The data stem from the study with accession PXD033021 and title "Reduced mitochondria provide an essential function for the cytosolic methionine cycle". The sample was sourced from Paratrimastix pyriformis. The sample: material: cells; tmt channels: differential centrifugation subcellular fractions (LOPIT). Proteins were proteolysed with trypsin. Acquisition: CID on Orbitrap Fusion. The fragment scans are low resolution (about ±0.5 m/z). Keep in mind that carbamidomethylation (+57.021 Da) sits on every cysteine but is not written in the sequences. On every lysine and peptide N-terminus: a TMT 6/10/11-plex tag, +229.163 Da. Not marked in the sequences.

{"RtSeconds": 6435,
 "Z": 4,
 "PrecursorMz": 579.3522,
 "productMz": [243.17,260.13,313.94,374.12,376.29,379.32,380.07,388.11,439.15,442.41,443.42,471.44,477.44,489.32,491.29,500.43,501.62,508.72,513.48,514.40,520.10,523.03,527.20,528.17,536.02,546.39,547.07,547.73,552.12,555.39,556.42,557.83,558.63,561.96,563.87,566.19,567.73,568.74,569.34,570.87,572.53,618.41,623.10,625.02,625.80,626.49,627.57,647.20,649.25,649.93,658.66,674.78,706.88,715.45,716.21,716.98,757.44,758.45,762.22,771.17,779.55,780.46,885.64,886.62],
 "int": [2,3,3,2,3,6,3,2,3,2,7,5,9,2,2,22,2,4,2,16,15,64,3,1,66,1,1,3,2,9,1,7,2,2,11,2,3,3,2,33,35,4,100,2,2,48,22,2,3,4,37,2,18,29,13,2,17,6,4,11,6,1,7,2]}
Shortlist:
1. VLLAMQNATVPAHLHLK, confident
Chemical formula: C100[13C]8H182N26[15N]2O25S
Monoisotopic mass: 2313.3761 Da
Precursor mass error: +1.6 ppm
Share of listed intensity explained: 71%
Bonds covered: 10 of 16
Protein match: Narbonolide/10-deoxymethynolide synthase PikA1 (PAPYR_8948, A0ABQ8U9J5)
Protein positions: 9639-9655
Order not fixed by the main ion series: V1-L2, A4-M5, P11-H15
Peak annotations: 623.10: y9^2 | 536.02: b8^2 | 523.03: y7^2 | 626.49: y3 or b4 | 658.66: y10^2 | 572.53: y8^2 | 715.45: y11^2 | 500.43: b7^2 | 706.88: y11-H2O^2 or y11-NH3^2 | 757.44: b5 | 520.10: y12^3 | 563.87: y13^3 or y8-NH3^2 | 555.39: b3 | 477.44: y11^3 | 885.64: b6 | 758.45: b5 iso1 | 376.29: y1 | 442.41: b2 | 886.62: b6 iso1 | 489.32: y2 | 556.42: b3 iso1